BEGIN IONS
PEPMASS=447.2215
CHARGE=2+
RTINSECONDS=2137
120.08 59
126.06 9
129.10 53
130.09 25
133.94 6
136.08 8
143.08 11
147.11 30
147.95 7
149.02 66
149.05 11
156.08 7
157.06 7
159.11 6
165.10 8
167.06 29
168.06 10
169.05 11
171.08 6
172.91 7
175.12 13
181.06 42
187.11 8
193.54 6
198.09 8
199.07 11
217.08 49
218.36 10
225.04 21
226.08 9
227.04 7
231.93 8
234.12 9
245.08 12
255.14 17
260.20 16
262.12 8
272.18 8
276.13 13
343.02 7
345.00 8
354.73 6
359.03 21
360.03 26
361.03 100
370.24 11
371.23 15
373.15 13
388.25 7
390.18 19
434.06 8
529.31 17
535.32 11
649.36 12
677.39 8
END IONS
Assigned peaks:
120.08  imm(F)
129.10  y1-H2O
130.09  y1-NH3
147.11  y1
217.08  a2
245.08  b2
260.20  y2
370.24  y3-H2O
371.23  y3-NH3
388.25  y3
390.18  internal NFQ
535.32  y4
649.36  y5
Top hit: DENFQLK
Confidence: 0.99
Modifications: none; Mass error: -0.7 ppm; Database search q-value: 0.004; Peptide ends: one end was not made by the enzyme; Residues the ladder does not order: D1-E2

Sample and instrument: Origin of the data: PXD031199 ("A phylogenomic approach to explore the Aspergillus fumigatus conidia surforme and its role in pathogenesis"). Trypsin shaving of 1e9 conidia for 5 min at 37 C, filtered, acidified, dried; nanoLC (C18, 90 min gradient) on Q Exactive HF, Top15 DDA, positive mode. Conditions of this sample: material: conidial surface peptides (trypsin shaving); medium: potato dextrose agar. Enzymatic digestion was performed using trypsin. Measurements were performed with Q Exactive HF as the instrument.